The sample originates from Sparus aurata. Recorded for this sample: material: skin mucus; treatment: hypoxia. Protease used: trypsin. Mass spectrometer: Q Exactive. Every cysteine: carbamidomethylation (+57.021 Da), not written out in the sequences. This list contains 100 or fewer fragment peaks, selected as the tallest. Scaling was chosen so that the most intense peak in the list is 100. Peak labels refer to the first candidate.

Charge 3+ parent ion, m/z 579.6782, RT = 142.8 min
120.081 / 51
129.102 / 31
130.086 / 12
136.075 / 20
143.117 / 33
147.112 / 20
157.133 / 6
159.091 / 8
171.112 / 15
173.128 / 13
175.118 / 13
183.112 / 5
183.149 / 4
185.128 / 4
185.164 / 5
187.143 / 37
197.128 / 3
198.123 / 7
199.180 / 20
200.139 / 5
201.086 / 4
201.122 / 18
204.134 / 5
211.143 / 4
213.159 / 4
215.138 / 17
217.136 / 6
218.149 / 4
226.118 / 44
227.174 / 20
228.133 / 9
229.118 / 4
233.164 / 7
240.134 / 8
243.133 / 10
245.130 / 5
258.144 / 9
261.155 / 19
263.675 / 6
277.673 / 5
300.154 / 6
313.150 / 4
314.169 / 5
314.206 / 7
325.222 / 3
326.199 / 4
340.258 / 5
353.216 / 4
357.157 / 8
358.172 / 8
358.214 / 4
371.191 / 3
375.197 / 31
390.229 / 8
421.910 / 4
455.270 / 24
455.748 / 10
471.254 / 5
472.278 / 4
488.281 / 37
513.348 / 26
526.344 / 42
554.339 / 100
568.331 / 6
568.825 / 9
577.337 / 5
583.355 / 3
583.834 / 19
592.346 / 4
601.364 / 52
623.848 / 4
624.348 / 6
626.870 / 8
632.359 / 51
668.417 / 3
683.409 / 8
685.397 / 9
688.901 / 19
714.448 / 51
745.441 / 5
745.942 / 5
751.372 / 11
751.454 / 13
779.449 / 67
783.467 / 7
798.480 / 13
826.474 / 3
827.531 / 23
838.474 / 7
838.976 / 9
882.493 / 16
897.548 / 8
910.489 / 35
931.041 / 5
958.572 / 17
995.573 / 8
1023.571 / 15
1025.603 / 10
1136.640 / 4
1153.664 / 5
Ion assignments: 147.11 is y1 +K, 204.13 is y2 +G, 261.16 is y3 +G, 375.20 is y4 +N, 488.28 is y5 +L, 601.36 is y6 +L, 714.45 is y7 +I, 827.53 is y8 +L, 958.57 is y9 +M, 592.35 is y11^2+ +PQ, 455.27 is b4, 554.34 is b5 +V, 277.67 is b5^2+, 326.20 is b6^2+ +P, 779.45 is b7 +Q, 390.23 is b7^2+, 910.49 is b8 +M, 455.75 is b8^2+, 1023.57 is b9 +L, 129.10 is y1-18, 130.09 is y1-17, 358.17 is y4-17, 471.25 is y5-17, 583.83 is y11-17^2+, 526.34 is a5, 751.45 is a7, 882.49 is a8, 995.57 is a9, 197.13 is int VP, 198.12 is int PQ-28, 199.18 is int LI-28, 200.14 is int LN-28, 217.14 is int ML-28, 226.12 is int PQ, 227.17 is int LI, 228.13 is int LN, 245.13 is int ML, 340.26 is int LIL, 357.16 is int PQM, 358.21 is int MLI
Possible peptides:
1) RLQGVPQMLILLNGGK, 99%
Elemental formula: C77H137N23O20S | Theoretical neutral mass: 1736.0131 Da | Bond coverage: 12 of 15 | Observed mass: 1736.013 Da | Residues whose order the peaks leave open: R1-G4